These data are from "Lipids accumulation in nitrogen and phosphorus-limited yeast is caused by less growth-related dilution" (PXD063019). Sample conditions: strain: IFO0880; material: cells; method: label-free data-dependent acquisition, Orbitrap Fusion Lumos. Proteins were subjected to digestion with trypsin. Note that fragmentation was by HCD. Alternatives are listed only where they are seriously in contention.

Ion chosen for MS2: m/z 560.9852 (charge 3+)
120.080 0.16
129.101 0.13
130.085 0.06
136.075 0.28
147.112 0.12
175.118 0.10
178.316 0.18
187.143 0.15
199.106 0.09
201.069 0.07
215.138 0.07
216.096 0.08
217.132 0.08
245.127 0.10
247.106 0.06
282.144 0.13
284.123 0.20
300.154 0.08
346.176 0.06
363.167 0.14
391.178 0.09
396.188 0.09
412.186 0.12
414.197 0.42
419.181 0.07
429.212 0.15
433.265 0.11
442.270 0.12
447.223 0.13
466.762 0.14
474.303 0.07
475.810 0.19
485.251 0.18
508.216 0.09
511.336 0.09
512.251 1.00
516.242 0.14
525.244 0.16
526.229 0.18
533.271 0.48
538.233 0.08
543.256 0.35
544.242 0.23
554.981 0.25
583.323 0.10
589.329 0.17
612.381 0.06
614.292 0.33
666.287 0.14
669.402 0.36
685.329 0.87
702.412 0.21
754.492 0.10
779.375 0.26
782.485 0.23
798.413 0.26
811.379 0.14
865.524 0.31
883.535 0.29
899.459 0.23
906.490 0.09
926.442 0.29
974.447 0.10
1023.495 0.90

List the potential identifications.
* ARVALTGLTIAEYFR	confident, 99%

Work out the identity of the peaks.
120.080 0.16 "F immonium"
129.101 0.13 "unassigned"
130.085 0.06 "unassigned"
136.075 0.28 "Y immonium"
147.112 0.12 "unassigned"
175.118 0.10 "y1"
178.316 0.18 "unassigned"
187.143 0.15 "unassigned"
199.106 0.09 "unassigned"
201.069 0.07 "unassigned"
215.138 0.07 "unassigned"
216.096 0.08 "unassigned"
217.132 0.08 "unassigned"
245.127 0.10 "unassigned"
247.106 0.06 "unassigned"
282.144 0.13 "unassigned"
284.123 0.20 "unassigned"
300.154 0.08 "unassigned"
346.176 0.06 "unassigned"
363.167 0.14 "unassigned"
391.178 0.09 "unassigned"
396.188 0.09 "unassigned"
412.186 0.12 "unassigned"
414.197 0.42 "unassigned"
419.181 0.07 "unassigned"
429.212 0.15 "unassigned"
433.265 0.11 "b9-H2O++"
442.270 0.12 "b9++"
447.223 0.13 "unassigned"
466.762 0.14 "unassigned"
474.303 0.07 "unassigned"
475.810 0.19 "unassigned"
485.251 0.18 "y3"
508.216 0.09 "unassigned"
511.336 0.09 "b5"
512.251 1.00 "unassigned"
516.242 0.14 "unassigned"
525.244 0.16 "unassigned"
526.229 0.18 "unassigned"
533.271 0.48 "unassigned"
538.233 0.08 "unassigned"
543.256 0.35 "unassigned"
544.242 0.23 "unassigned"
554.981 0.25 "precursor-H2O+++"
583.323 0.10 "unassigned"
589.329 0.17 "unassigned"
612.381 0.06 "b6"
614.292 0.33 "y4"
666.287 0.14 "unassigned"
669.402 0.36 "b7"
685.329 0.87 "y5"
702.412 0.21 "unassigned"
754.492 0.10 "a8"
779.375 0.26 "unassigned"
782.485 0.23 "b8"
798.413 0.26 "y6"
811.379 0.14 "unassigned"
865.524 0.31 "b9-H2O"
883.535 0.29 "b9"
899.459 0.23 "y7"
906.490 0.09 "unassigned"
926.442 0.29 "unassigned"
974.447 0.10 "unassigned"
1023.495 0.90 "unassigned"